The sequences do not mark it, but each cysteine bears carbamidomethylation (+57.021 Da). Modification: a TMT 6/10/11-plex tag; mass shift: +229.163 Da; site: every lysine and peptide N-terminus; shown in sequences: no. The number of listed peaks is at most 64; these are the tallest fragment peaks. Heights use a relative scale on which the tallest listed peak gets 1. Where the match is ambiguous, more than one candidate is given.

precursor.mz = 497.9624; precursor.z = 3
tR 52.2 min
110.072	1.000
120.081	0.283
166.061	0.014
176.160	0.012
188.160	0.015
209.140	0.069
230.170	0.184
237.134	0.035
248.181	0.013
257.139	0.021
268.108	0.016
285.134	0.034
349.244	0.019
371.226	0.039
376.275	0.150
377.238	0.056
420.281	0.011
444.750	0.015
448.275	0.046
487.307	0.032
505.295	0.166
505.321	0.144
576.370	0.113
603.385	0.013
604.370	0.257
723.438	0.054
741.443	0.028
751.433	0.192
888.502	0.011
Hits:
* FAGVFHVEK (prob. 99%)
Modifications: only the fixed ones | Molecular formula: C66[13C]8H112N14[15N]2O16 | Calculated monoisotopic mass: 1490.8651 Da | Mass error: +0.2 ppm | Explained intensity: 97% | Cleavages seen: 8 of 8 | From protein: CD44 antigen (CD44, P16070) | Position in protein: 30-38 | Protein's organism: Homo sapiens
Peak labels: imm. H (110.072); imm. F (120.081); int HV-CO (209.140); cleaved tag (230.170); int HV (237.134); int FH-CO (257.139); int FH (285.134); a1+ (349.244); y4++ (371.226); y1+ (376.275); b1+ (377.238); a2+ (420.281); b6++ (444.750); b2+ (448.275); y2-H2O+ (487.307); b3+ (505.295); y2+ (505.321); a4+ (576.370); b4+ (604.370); y4-H2O+ (723.438); y4+ (741.443); b5+ (751.433)

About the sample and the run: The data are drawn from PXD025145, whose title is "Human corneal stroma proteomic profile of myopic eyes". Species: Homo sapiens. Recorded for this sample: run type: fraction series; material: corneal stroma tissue (surgical lenticule); clinical group: myopia; tmt channels: low myopia (3 pools) and high myopia (3 pools); fraction: fraction 14. Proteins were subjected to digestion with trypsin. Run on Q Exactive, fragmented with HCD.